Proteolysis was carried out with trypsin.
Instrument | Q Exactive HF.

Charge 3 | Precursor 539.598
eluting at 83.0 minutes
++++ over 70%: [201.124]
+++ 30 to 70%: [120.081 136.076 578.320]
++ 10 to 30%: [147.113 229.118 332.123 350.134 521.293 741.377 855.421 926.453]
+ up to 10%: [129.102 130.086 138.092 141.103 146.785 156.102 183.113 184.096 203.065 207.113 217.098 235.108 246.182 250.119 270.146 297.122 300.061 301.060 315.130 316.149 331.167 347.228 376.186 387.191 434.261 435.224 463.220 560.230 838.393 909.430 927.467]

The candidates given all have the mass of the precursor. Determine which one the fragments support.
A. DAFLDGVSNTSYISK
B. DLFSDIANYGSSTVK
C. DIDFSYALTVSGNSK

B, peptide DLFSDIANYGSSTVK.

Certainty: very high
Peaks accounted for:
| m/z | ion |
|---|---|
| 120.081 | immonium F |
| 129.102 | y1-H2O |
| 130.086 | y1-NH3 |
| 136.076 | immonium Y |
| 147.113 | y1 |
| 201.124 | a2 |
| 203.065 | SD internal |
| 207.113 | FS-CO internal |
| 217.098 | FS-H2O internal |
| 229.118 | b2 |
| 235.108 | FS internal |
| 246.182 | y2 |
| 316.149 | SDI internal |
| 332.123 | FSD-H2O internal |
| 347.228 | y3 |
| 350.134 | FSD internal |
| 376.186 | b3 |
| 434.261 | y4 |
| 435.224 | a4 |
| 463.220 | b4 |
| 521.293 | y5 |
| 560.230 | b5-H2O |
| 578.320 | y6 |
| 741.377 | y7 |
| 838.393 | y8-NH3 |
| 855.421 | y8 |
| 909.430 | y9-NH3 |
| 926.453 | y9 |